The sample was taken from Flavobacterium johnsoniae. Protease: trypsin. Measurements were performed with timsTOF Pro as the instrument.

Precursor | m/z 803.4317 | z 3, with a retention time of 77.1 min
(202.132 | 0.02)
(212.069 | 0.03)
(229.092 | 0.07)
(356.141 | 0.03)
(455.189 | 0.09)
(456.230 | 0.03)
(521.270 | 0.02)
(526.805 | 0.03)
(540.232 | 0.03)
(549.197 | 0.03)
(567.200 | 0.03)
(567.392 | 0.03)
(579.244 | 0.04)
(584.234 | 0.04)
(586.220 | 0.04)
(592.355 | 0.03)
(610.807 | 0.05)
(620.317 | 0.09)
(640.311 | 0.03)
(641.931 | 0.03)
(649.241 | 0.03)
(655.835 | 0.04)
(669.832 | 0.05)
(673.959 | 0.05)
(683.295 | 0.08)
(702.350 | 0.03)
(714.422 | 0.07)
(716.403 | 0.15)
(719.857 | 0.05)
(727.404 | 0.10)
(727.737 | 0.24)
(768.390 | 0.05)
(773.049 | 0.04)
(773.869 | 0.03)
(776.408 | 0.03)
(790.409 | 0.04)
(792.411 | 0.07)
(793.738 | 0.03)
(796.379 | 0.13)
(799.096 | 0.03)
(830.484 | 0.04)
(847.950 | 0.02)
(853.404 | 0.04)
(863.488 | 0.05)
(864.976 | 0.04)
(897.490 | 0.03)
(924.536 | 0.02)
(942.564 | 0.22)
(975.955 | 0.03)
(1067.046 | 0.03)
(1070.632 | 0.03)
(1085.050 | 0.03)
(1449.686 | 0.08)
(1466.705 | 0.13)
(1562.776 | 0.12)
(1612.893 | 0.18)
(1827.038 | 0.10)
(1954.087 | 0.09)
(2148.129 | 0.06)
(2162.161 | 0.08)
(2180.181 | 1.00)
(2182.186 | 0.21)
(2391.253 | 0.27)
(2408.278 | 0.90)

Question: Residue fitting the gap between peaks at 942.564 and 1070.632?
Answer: The step is 128.068; glutamine (Q) has residue mass 128.059 and matches it.

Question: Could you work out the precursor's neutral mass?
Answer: The neutral mass is 2407.273 Da, from (m/z − 1.00728) × 3.

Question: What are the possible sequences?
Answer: NNPEEVIGEKDIQLLIDQVNK
Confidence: 99%
Alternatives: -

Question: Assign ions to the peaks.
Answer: b(2)-NH3+ 212.07; b(2)+ 229.09; b(4)+ 455.19; y(9)-H2O++ 526.81; b(5)-NH3+ 567.20; b(5)+ 584.23; y(10)++ 592.36; b(12)++ 669.83; b(6)+ 683.30; y(6)+ 716.40; y(19)+++ 727.40; y(19)+++ 13C 727.74; a(7)+ 768.39; b(14)++ 790.41; b(7)+ 796.38; b(8)+ 853.40; y(15)++ 863.49; y(8)-H2O+ 924.54; y(8)+ 942.56; y(9)+ 1070.63; b(13)-NH3+ 1449.69; b(13)+ 1466.71; b(14)-NH3+ 1562.78; y(14)+ 1612.89; y(17)+ 1954.09; b(19)+ 2148.13; y(19)-H2O+ 2162.16; y(19)+ 2180.18; p+ 2408.28